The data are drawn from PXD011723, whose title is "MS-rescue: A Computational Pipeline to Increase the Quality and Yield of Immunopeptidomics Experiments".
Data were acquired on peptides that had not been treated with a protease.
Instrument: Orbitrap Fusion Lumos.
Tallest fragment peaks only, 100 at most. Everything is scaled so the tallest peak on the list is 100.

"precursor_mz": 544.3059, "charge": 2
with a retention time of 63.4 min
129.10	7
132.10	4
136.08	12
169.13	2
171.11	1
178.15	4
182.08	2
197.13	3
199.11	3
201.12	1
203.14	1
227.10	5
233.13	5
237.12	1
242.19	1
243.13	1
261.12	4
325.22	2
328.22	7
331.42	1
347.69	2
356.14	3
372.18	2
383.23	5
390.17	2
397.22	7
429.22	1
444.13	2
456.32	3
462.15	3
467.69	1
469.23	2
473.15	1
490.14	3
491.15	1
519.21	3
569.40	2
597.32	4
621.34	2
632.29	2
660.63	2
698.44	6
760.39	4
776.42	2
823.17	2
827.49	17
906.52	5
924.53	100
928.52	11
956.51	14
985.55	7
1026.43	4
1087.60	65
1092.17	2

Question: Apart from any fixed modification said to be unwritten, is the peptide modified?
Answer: No reportable modification.

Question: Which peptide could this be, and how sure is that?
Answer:
- YPEELKPVL, probability 0.99

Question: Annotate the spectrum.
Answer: {"132.10": "y1 +L", "328.22": "y3 +PV", "456.32": "y4 +K", "569.40": "y5 +L", "698.44": "y6 +E", "827.49": "y7 +E", "924.53": "y8 +P", "261.12": "b2 +YP", "390.17": "b3 +E", "519.21": "b4 +E", "632.29": "b5 +L", "760.39": "b6 +K", "429.22": "b7^2 +P", "956.51": "b8 +V", "906.52": "y8-H2O", "233.13": "a2", "928.52": "a8", "1087.60": "parent", "169.13": "internal PV-CO", "197.13": "internal PV", "199.11": "internal PE-CO", "227.10": "internal PE", "242.19": "internal LK", "243.13": "internal EL", "325.22": "internal KPV", "356.14": "internal PEE", "372.18": "internal EEL", "469.23": "internal PEEL", "597.32": "internal PEELK", "136.08": "Imm-Y"}

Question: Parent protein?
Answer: Telomere-associated protein RIF1 (RIF1, Q5UIP0), residues 947 to 955.

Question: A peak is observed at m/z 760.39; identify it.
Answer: The peak at m/z 760.39 belongs to b6, i.e. the first 6 residues (YPEELK), charge 1+.

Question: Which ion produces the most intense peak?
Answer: m/z 924.53 is labelled y8, which refers to the last 8 residues (PEELKPVL), charge 1+.